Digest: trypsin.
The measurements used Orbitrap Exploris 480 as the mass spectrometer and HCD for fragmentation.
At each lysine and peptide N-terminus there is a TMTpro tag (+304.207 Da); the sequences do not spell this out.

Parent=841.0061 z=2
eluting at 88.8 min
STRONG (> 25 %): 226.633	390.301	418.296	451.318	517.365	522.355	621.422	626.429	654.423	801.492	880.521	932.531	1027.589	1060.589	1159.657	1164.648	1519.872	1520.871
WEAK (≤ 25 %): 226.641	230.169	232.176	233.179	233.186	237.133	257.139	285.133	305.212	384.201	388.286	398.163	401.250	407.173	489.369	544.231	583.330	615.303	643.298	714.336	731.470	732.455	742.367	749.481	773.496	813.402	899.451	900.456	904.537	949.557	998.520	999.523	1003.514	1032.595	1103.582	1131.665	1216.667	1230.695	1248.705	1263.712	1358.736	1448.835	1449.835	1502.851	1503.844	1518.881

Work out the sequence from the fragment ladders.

The 2+ precursor at m/z 841.0061 corresponds to a neutral mass of 1679.998 Da.

Here is the y series, read from the C-terminus and starting from water plus a proton (19.018):
y1 451.318: +432.300 = K(+304.21)
y2 522.355: +71.037 = A
y3 621.422: +99.067 = V
y4 749.481: +128.059 = Q
y5 880.521: +131.040 = M
y6 1027.589: +147.068 = F
y7 1164.648: +137.059 = H
y8 1263.712: +99.064 = V
Spacing between the final y ion and MH+: 417.29 = L/I with the terminal +304.21

Here is the b series, read from the N-terminus and starting from a proton (1.007):
b1 418.296: +417.289 = L/I with the terminal +304.21
b2 517.365: +99.069 = V
b3 654.423: +137.058 = H
b4 801.492: +147.069 = F
b5 932.531: +131.039 = M
b6 1060.589: +128.058 = Q
b7 1159.657: +99.068 = V
b8 1230.695: +71.038 = A
Final b -> MH+ less water: 432.30 = K(+304.21)

Result: LVHFMQVAK, 1680.004 Da (calculated). The masses do not tell L from I, so that choice is not read from the ladders.

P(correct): 99%
Ion assignments: 237.133: internal VH | 257.139: internal HF-CO | 285.133: internal HF | 305.212: intact tag | 384.201: internal VHF | 390.301: a1 | 401.250: b4 2+ | 407.173: internal FMQ | 418.296: b1 | 451.318: y1 | 489.369: a2 | 517.365: b2 | 522.355: y2 | 544.231: internal HFMQ | 621.422: y3 | 626.429: a3 | 654.423: b3 | 731.470: y4-H2O | 732.455: y4-NH3 | 749.481: y4 | 773.496: a4 | 801.492: b4 | 880.521: y5 | 904.537: a5 | 932.531: b5 | 1027.589: y6 | 1032.595: a6 | 1060.589: b6 | 1131.665: a7 | 1159.657: b7 | 1164.648: y7 | 1230.695: b8 | 1263.712: y8